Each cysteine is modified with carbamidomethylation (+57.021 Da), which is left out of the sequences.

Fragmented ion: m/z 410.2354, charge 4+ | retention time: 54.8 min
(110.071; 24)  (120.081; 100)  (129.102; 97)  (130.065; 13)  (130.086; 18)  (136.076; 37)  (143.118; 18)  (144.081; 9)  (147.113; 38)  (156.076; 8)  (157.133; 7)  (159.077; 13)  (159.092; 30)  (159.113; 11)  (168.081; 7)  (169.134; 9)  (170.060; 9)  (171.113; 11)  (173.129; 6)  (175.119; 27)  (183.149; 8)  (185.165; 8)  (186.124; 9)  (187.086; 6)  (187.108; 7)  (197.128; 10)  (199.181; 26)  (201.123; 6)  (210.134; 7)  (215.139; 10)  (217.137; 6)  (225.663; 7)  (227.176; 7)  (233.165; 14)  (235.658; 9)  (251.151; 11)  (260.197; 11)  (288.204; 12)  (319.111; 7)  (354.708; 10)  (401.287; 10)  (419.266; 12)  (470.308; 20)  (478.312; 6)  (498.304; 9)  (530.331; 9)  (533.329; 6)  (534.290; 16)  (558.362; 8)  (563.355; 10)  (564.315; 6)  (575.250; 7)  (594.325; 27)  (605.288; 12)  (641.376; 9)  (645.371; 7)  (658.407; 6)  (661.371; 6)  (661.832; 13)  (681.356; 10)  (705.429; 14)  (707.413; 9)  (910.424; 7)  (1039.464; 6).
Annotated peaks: 120.081 immonium F, 129.102 y_1-H2O, 130.086 y_1-NH3, 136.076 immonium Y, 147.113 y_1, 159.092 immonium W, 210.134 y_4 2+, 419.266 y_4, 478.312 b_4-NH3, 534.290 y_5, 641.376 b_5-NH3, 658.407 b_5, 681.356 y_6
Candidate sequences:
- KRPIYWLFDSGKK (0.90)
Formula: C79H120N20O18; Theoretical neutral mass: 1636.9089 Da; Matched intensity: 42%; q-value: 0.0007; Neutral mass: 1636.912 Da; Order taken from the database: K1-Y5, W6-L7, S10-K12

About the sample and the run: Proteins were proteolysed with trypsin. Note that the data were acquired on Orbitrap Exploris 480 with HCD fragmentation.